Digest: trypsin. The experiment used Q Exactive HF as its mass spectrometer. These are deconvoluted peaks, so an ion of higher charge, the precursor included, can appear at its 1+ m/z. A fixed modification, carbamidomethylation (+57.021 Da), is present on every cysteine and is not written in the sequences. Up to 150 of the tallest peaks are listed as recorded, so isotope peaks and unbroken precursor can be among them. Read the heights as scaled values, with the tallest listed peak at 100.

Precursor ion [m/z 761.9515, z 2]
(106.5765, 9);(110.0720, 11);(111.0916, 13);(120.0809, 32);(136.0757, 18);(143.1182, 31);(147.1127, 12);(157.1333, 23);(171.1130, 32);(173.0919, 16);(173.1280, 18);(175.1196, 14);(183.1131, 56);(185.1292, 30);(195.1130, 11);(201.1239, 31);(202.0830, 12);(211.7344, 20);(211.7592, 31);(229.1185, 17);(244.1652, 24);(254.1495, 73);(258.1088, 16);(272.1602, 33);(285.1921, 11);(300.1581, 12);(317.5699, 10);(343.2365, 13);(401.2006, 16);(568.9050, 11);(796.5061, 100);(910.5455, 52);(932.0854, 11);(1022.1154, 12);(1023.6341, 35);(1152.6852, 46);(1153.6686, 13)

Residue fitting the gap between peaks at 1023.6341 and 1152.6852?
A gap of 129.0511 fits glutamate (E), residue mass 129.0426.

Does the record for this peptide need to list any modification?
No modifications to list.

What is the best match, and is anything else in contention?
* VTAVELNPAVIIAGR (confidence 99%)

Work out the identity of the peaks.
- 143.1182: internal AV-CO
- 157.1333: internal IA-CO
- 171.1130: internal AV
- 173.0919: internal TA
- 173.1280: a2
- 175.1196: y1
- 183.1131: b2-H2O
- 185.1292: internal IA
- 201.1239: b2
- 229.1185: internal VE
- 244.1652: a3
- 254.1495: b3-H2O
- 272.1602: b3
- 300.1581: internal AVE
- 796.5061: y8
- 910.5455: y9
- 1023.6341: y10
- 1152.6852: y11

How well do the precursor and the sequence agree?
Compared with the calculated m/z (761.9512), the error amounts to +0.4 ppm.